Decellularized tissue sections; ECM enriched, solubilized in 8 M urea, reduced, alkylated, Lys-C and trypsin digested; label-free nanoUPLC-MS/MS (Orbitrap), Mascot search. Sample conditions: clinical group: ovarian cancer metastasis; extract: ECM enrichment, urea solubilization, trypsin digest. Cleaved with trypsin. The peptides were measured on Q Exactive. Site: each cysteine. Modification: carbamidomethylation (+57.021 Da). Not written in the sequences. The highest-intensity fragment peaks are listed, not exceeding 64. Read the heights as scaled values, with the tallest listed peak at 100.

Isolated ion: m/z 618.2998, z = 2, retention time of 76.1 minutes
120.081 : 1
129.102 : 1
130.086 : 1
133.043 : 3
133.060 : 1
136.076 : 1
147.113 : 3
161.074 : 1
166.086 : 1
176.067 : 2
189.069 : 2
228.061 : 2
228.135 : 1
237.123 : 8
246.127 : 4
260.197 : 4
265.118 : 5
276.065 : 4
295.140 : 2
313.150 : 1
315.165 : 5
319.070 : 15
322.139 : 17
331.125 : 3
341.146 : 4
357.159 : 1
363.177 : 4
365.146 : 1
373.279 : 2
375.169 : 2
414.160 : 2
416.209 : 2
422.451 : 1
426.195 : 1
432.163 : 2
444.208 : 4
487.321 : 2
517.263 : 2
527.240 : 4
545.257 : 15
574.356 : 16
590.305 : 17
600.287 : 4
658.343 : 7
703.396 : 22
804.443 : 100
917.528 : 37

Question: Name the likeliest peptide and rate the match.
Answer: [Carbamyl]-DCLTESNLIK
Estimated probability: 85%

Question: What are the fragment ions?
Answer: 147.113 [y1], 260.197 [y2], 373.279 [y3], 487.321 [y4], 574.356 [y5], 703.396 [y6], 804.443 [y7], 917.528 [y8], 319.070 [b2], 129.102 [y1-H2O], 130.086 [y1-NH3], 228.135 [int NL], 315.165 [int SNL], 331.125 [int ESN], 357.159 [int CLT-H2O], 375.169 [int CLT], 444.208 [int ESNL], 133.043 [imm C(cam)]

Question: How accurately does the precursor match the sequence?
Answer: Error in ppm: -1.1 (calculated m/z 618.3005).

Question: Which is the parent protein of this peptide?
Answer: Protein-glutamine gamma-glutamyltransferase 2 (TGM2, P21980), residues 553 to 562.

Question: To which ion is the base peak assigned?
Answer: Peak at m/z 804.443, assigned y7: the last 7 residues (TESNLIK), charge 1+.